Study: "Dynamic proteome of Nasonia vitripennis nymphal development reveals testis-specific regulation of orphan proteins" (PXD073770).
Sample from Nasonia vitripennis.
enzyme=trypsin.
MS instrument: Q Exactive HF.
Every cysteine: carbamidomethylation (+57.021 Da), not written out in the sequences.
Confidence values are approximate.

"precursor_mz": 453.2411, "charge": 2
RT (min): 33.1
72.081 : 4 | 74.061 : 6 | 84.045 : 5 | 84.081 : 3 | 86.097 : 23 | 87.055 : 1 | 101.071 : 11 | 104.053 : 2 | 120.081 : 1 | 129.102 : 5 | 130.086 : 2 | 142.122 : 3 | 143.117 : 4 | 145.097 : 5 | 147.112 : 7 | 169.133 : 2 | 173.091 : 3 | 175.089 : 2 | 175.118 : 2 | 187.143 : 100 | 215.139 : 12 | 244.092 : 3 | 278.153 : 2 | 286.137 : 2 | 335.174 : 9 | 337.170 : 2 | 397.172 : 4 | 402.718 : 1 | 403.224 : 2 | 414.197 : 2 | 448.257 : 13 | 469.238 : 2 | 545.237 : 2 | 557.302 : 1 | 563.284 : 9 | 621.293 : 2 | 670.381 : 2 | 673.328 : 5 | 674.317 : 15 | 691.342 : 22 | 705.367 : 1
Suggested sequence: TIQDIGMK
Posterior probability: 0.99
PTMs: none
Molecular formula: C38H68N10O13S
Calculated monoisotopic mass: 904.4688 Da
Precursor error: -1.3 ppm
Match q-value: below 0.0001
From protein: Mitochondrial-processing peptidase subunit beta (100115333, A0A7M6UG10)
Position in protein: 437-444
Residues whose order the peaks leave open: none
Peak labels:
72.081 : 4 unknown | 74.061 : 6 a1 | 84.045 : 5 Q-NH3 immonium | 84.081 : 3 K-NH3 immonium | 86.097 : 23 L/I immonium | 87.055 : 1 unknown | 101.071 : 11 Q immonium | 104.053 : 2 M immonium | 120.081 : 1 unknown | 129.102 : 5 y1-H2O | 130.086 : 2 y1-NH3 | 142.122 : 3 unknown | 143.117 : 4 unknown | 145.097 : 5 unknown | 147.112 : 7 y1 | 169.133 : 2 unknown | 173.091 : 3 unknown | 175.089 : 2 unknown | 175.118 : 2 unknown | 187.143 : 100 a2 | 215.139 : 12 b2 | 244.092 : 3 internal QD | 278.153 : 2 y2 | 286.137 : 2 internal DIG | 335.174 : 9 y3 | 337.170 : 2 y6-H2O^2+ | 397.172 : 4 unknown | 402.718 : 1 y7^2+ | 403.224 : 2 unknown | 414.197 : 2 internal QDIG | 448.257 : 13 y4 | 469.238 : 2 unknown | 545.237 : 2 unknown | 557.302 : 1 unknown | 563.284 : 9 y5 | 621.293 : 2 unknown | 670.381 : 2 unknown | 673.328 : 5 y6-H2O | 674.317 : 15 y6-NH3 | 691.342 : 22 y6 | 705.367 : 1 unknown